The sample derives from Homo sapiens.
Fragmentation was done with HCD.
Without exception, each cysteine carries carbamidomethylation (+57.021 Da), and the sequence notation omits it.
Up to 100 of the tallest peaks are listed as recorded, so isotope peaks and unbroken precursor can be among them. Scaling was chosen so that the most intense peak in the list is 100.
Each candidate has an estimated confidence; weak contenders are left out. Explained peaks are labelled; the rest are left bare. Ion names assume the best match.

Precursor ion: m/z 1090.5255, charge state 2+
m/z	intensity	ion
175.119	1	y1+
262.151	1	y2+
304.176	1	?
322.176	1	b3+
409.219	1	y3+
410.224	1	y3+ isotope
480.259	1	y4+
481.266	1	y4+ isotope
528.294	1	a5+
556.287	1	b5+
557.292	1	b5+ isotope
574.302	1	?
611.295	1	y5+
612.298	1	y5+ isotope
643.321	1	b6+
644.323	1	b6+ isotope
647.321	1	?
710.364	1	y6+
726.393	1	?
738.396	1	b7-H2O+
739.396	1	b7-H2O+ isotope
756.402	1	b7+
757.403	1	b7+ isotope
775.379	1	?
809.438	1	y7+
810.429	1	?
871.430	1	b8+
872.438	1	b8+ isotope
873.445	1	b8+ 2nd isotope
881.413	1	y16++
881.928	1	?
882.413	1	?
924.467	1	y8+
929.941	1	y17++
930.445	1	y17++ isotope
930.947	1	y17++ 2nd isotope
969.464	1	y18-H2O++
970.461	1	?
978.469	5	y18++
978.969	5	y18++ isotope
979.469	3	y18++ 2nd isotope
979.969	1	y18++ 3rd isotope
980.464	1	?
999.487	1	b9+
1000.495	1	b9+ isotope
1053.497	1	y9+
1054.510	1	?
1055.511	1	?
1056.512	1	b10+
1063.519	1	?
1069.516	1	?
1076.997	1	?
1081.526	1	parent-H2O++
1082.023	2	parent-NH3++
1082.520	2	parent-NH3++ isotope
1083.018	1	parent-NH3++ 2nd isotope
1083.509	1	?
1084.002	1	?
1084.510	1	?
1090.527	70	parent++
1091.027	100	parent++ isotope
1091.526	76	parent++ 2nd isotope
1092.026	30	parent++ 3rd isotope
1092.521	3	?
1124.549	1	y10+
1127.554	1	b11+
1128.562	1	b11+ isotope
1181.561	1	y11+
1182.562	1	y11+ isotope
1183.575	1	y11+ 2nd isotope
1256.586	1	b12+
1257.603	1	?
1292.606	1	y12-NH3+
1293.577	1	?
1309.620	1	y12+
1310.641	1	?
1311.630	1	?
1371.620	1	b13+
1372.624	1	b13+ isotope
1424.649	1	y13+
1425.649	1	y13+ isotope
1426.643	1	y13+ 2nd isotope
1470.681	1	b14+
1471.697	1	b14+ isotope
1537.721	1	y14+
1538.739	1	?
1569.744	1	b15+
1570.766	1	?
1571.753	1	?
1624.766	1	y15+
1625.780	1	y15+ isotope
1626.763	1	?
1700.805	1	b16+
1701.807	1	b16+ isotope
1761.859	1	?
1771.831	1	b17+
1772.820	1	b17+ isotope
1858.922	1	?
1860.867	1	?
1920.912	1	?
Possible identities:
1. [Gln->pyro-Glu]-QLPPHSIDQGAEDVVMAFSR - 99%
Theoretical neutral mass: 2179.0368 Da; Backbone bonds with an ion: 18 of 19; Species: Homo sapiens; Observed mass: 2179.036 Da